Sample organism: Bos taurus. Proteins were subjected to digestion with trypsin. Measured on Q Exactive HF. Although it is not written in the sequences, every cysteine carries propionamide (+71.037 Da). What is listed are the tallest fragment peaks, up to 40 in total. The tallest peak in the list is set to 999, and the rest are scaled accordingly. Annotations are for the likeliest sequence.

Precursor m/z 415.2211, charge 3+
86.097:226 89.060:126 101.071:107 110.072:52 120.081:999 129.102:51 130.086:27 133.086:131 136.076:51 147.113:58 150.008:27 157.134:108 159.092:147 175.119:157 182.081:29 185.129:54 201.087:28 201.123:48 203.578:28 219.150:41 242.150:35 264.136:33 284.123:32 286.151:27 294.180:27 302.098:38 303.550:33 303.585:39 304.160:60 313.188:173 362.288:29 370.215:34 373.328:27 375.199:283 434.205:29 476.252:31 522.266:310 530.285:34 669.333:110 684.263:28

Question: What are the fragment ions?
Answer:
| m/z | ion |
|---|---|
| 86.097 | L/I immonium |
| 101.071 | Q immonium |
| 120.081 | F immonium |
| 136.076 | Y immonium |
| 157.134 | a2 |
| 175.119 | y1 |
| 185.129 | b2 |
| 201.087 | internal-AE |
| 242.150 | internal-LQ |
| 286.151 | y2-H2O |
| 304.160 | y2 |
| 313.188 | b3 |
| 375.199 | y3 |
| 476.252 | b4 |
| 522.266 | y4 |
| 669.333 | y5 |

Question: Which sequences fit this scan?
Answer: ALQYVFFAER
Match confidence: 99%

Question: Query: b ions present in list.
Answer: b2, b3 and b4.

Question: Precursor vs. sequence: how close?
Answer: From the calculated m/z, 415.2205, an error of +1.4 ppm follows.